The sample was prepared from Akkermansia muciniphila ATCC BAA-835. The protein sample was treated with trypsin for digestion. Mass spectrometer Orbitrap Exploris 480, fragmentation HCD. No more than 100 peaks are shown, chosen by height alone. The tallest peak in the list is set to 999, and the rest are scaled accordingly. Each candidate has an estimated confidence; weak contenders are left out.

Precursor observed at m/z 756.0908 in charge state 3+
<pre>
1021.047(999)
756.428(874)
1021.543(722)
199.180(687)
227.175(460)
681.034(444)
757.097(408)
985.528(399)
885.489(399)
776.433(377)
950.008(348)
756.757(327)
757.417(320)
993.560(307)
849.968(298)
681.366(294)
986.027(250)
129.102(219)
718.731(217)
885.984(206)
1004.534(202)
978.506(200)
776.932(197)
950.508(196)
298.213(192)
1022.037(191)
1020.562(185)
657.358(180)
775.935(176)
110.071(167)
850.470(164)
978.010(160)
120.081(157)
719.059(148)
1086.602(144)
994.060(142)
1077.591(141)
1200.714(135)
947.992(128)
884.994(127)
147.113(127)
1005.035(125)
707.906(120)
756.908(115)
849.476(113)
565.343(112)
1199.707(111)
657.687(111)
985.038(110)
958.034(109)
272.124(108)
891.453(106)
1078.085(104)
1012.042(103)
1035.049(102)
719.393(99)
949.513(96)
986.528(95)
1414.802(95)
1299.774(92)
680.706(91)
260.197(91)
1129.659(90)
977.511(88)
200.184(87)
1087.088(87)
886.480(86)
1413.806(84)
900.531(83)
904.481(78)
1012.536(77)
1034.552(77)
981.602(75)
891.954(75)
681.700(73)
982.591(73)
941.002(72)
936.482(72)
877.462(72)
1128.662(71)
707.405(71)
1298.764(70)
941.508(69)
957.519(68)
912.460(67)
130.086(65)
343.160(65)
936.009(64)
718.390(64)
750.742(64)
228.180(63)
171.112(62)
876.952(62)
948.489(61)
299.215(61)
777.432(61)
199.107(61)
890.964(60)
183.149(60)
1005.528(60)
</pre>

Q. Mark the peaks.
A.
| m/z | ion |
|---|---|
| 147.113 | y1 +K |
| 260.197 | y2 +L |
| 565.343 | y5 +PAH |
| 981.602 | y8 +FLR |
| 1128.662 | y9 +F |
| 1199.707 | y10 +A |
| 1298.764 | y11 +V |
| 1413.806 | y12 +D |
| 707.405 | y12^2+ |
| 775.935 | y13^2+ +H |
| 849.476 | y14^2+ +F |
| 884.994 | y15^2+ +A |
| 949.513 | y16^2+ +E |
| 985.038 | y17^2+ +A |
| 1020.562 | y18^2+ +A |
| 718.390 | y19^3+ +L |
| 227.175 | b2 +LL |
| 298.213 | b3 +A |
| 129.102 | y1-H2O |
| 130.086 | y1-NH3 |
| 941.002 | y16-NH3^2+ |
| 1012.042 | y18-NH3^2+ |
| 199.180 | a2 |
| 272.124 | int AAE |
| 343.160 | int AAEA |
| 110.071 | immonium H |
| 120.081 | immonium F |
| 200.184 | a2 isotope |
| 228.180 | b2 isotope |
| 299.215 | b3 isotope |
| 707.906 | y12^2+ isotope |
| 941.508 | y16-NH3^2+ isotope |
| 1012.536 | y18-NH3^2+ isotope |
| 1129.659 | y9 isotope |
| 1200.714 | y10 isotope |
| 1299.774 | y11 isotope |
| 1414.802 | y12 isotope |

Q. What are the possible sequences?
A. LLAAEAFHDVAFFLRPAHLK, high